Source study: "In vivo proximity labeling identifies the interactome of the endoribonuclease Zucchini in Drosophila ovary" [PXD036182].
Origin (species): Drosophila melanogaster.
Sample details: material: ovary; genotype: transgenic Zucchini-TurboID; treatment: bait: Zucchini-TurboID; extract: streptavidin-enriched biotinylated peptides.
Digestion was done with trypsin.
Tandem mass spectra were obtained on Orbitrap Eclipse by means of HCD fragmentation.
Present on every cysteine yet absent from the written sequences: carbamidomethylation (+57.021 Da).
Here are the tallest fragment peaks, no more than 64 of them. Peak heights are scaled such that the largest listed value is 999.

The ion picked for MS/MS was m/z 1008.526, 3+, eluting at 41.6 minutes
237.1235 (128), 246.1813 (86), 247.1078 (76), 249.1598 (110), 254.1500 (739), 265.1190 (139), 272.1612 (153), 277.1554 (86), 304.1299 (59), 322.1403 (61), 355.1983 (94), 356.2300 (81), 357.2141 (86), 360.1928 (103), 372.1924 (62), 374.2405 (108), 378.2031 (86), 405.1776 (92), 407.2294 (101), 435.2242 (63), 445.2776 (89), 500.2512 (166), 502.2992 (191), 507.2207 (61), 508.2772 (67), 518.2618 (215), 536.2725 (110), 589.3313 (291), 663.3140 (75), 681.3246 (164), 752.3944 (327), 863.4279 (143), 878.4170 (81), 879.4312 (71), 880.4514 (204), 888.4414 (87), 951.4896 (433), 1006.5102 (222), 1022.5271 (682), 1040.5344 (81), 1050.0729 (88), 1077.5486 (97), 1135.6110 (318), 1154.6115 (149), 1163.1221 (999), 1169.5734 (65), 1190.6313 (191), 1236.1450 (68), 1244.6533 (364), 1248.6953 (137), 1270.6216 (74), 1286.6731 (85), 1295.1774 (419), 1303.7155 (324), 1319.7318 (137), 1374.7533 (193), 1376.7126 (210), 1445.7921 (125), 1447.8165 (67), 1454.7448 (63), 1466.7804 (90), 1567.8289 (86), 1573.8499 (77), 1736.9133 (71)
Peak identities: 246.18 y2 +VK, 374.24 y3 +Q, 445.28 y4 +A, 502.30 y5 +G, 589.33 y6 +S, 752.39 y7 +Y, 880.45 y8 +Q, 951.49 y9 +A, 1022.53 y10 +A, 1135.61 y11 +I, 1248.70 y12 +L, 1319.73 y13 +A, 1447.82 y14 +K, 1050.07 y19++, 1163.12 y21++ +PE, 1244.65 y22++ +Y, 1295.18 y23++ +T, 1376.71 y24++ +Y, 272.16 b3 +GTL, 435.22 b4 +Y, 536.27 b5 +T, 888.44 b15++, 356.23 y3-H2O, 357.21 y3-NH3, 863.43 y8-NH3, 1154.61 y21-NH3++, 1236.15 y22-NH3++, 1286.67 y23-NH3++, 254.15 b3-H2O, 518.26 b5-H2O, 681.32 b6-H2O, 663.31 b11-NH3++, 879.43 b15-H2O++, 407.23 a4, 508.28 a5, 237.12 int. YT-CO, 247.11 int. YT-H2O, 249.16 int. LY-CO, 265.12 int. YT, 277.16 int. LY, 360.19 int. TLY-H2O, 378.20 int. TLY
What it could be:
  GTLYTYPENFRAYKALIAAQYSGAQVK | secure, 99%
Mods: none | Molecular formula: C140H211N35O40 | Monoisotopic mass: 3022.5553 Da | Share of listed intensity explained: 77% | Cleavages seen: 18 of 26 | From protein: Elongation factor 1-gamma (eEF1gamma, Q9NJH0) | Order not fixed by the main ion series: G1-L3, P7-E8, N9-Y13, V26-K27